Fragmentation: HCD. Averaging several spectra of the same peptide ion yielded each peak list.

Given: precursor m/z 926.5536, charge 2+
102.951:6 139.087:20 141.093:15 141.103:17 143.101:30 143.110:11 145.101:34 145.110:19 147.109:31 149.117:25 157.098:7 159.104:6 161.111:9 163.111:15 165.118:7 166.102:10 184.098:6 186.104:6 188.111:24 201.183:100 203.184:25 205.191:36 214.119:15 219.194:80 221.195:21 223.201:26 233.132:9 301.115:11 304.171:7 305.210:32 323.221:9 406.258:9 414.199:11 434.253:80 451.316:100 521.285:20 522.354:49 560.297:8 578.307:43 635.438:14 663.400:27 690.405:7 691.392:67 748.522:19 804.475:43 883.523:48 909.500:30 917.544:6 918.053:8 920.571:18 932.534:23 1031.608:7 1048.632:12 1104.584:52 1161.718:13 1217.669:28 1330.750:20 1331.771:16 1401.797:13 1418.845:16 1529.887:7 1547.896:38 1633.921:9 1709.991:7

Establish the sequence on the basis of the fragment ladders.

Precursor at m/z 926.5536 and 2+, hence neutral mass 1851.093 Da.

y ions: C-terminus first, starting mass water plus a proton (19.018):
y1 451.316: +432.298 = K(+304.21)
y2 522.354: +71.038 = A
y3 635.438: +113.084 = L/I
y4 748.522: +113.084 = L/I
y6 920.571: +172.049 = possibly D + G
y7 1048.632: +128.061 = Q
y8 1161.718: +113.086 = L/I
y ion 1418.845: +257.127 = possibly A + W
Gap between the last y ion and the whole peptide (MH+): 433.25 = E with the terminal +304.21

From a start of one proton (1.007), the b ions read from the N-terminal end:
b1 434.253: +433.246 = E with the terminal +304.21
b2 521.285: +87.032 = S
b3 578.307: +57.022 = G
b4 691.392: +113.085 = L/I
b5 804.475: +113.083 = L/I
b6 932.534: +128.059 = Q
b8 1104.584: +172.050 = possibly D + G
b9 1217.669: +113.085 = L/I
b10 1330.750: +113.081 = L/I
b11 1401.797: +71.047 = A
What is left from the last b ion to MH+ less water: 432.29 = K(+304.21)

Reading, N- to C-terminus: (+304.21)-ESGLLQ[gap 172.050]LLAK(+304.21) (unresolved stretches are given as masses). Read L as L or I.

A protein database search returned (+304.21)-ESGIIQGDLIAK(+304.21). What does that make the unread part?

172.050 = GD (calculated 172.048)
Its calculated mass is 1851.093 Da, and the precursor gives 1851.093.

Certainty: 0.99
Ions assigned: int QGD = 301.115, whole tag = 305.210, a1 = 406.258, int IQGD = 414.199, b1 = 434.253, y1 = 451.316, b2 = 521.285, y2 = 522.354, b3-H2O = 560.297, b3 = 578.307, y3 = 635.438, a4 = 663.400, b4 = 691.392, y4 = 748.522, b5 = 804.475, p-H2O++ = 917.544, p-H2O++ 13C = 918.053, y6 = 920.571, b6 = 932.534, y7-NH3 = 1031.608, y7 = 1048.632, b8 = 1104.584, y8 = 1161.718, b9 = 1217.669, b10 = 1330.750, b10 13C = 1331.771, b11 = 1401.797, y11 = 1418.845